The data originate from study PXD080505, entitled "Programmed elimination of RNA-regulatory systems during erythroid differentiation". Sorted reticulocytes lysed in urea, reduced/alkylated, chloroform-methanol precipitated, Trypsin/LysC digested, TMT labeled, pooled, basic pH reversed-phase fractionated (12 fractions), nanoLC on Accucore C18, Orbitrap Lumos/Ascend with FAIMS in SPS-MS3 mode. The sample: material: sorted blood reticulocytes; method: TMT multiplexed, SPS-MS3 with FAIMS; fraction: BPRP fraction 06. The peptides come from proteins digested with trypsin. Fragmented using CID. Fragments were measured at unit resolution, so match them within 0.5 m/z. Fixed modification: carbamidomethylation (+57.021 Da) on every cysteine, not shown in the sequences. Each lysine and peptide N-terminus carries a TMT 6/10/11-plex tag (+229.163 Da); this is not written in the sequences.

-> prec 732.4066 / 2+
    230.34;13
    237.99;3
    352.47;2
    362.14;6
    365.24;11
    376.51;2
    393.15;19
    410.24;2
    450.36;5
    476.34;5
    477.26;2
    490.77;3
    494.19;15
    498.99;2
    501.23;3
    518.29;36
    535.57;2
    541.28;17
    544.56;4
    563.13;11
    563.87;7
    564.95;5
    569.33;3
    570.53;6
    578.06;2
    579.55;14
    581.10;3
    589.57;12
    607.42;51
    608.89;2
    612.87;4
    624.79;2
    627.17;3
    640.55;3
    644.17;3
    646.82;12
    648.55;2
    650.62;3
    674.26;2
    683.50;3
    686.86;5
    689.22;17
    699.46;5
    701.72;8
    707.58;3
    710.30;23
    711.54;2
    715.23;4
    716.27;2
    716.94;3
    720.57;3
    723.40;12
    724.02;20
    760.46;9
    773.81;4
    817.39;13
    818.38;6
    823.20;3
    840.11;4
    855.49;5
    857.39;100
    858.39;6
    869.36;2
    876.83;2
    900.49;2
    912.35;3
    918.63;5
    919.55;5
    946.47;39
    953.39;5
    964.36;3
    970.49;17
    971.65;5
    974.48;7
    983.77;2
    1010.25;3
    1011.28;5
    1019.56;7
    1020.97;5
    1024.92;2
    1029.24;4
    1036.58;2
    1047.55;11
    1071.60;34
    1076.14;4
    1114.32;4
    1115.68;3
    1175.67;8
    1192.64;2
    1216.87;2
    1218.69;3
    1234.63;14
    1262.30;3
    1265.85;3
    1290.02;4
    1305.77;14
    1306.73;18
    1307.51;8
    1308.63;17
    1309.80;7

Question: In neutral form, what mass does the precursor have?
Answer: 1462.799 Da, found by subtracting 1.00728 from the m/z and multiplying the difference by 2.

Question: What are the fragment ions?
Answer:
518.29 y4
760.46 y6
857.39 y7
970.49 y8
1071.60 y9
393.15 b1
494.19 b2
607.42 b3
817.39 b5
946.47 b6
1047.55 b7
1175.67 b8
501.23 y4-NH3
365.24 a1
1019.56 a7
723.40 precursor-H2O++
818.38 b5 isotope
858.39 y7 isotope
971.65 y8 isotope

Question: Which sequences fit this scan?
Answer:
  YTLPLETQNR (99%)

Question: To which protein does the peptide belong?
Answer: TOM1-like protein 1 (Tom1l1, Q923U0, Mus musculus), residues 109 to 118.

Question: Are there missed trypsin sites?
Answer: No site was missed.

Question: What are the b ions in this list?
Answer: b1, b2, b3, b5, b6, b7 and b8.

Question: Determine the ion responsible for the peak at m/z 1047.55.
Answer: That peak, m/z 1047.55, is b7: the first 7 residues (YTLPLET), charge 1+.